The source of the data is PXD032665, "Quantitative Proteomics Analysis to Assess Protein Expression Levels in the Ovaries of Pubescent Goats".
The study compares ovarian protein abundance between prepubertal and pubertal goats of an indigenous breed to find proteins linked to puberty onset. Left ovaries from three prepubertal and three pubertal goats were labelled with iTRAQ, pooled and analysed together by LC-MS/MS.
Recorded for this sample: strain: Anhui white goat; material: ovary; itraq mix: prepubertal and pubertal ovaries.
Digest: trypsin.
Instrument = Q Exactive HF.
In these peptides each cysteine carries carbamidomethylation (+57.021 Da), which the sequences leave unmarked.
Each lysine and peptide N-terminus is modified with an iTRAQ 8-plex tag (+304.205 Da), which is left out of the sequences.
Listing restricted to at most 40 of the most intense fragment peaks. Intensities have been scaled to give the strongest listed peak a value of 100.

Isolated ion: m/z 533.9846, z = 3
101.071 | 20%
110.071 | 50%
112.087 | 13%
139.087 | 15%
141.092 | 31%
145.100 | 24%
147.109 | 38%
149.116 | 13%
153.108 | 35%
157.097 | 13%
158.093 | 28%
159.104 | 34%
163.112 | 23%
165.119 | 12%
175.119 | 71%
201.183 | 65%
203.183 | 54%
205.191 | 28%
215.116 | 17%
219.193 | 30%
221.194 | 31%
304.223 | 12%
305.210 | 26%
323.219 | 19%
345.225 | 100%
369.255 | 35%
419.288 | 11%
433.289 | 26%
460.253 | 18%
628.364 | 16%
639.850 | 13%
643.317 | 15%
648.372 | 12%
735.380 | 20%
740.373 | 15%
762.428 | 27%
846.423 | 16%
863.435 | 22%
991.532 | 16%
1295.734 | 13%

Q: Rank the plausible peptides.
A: KQFQDLGR
Reliability: 99%

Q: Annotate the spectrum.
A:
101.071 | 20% immonium Q
110.071 | 50% none
112.087 | 13% immonium R-NH3
139.087 | 15% none
141.092 | 31% none
145.100 | 24% none
147.109 | 38% none
149.116 | 13% none
153.108 | 35% none
157.097 | 13% none
158.093 | 28% y1-NH3
159.104 | 34% none
163.112 | 23% none
165.119 | 12% none
175.119 | 71% y1
201.183 | 65% none
203.183 | 54% none
205.191 | 28% none
215.116 | 17% y2-NH3
219.193 | 30% none
221.194 | 31% none
304.223 | 12% none
305.210 | 26% intact tag
323.219 | 19% none
345.225 | 100% y3
369.255 | 35% b1++
419.288 | 11% none
433.289 | 26% b2++
460.253 | 18% y4
628.364 | 16% b5++
639.850 | 13% none
643.317 | 15% none
648.372 | 12% none
735.380 | 20% y6
740.373 | 15% none
762.428 | 27% none
846.423 | 16% y7-NH3
863.435 | 22% y7
991.532 | 16% none
1295.734 | 13% none

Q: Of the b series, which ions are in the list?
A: b1, b2 and b5.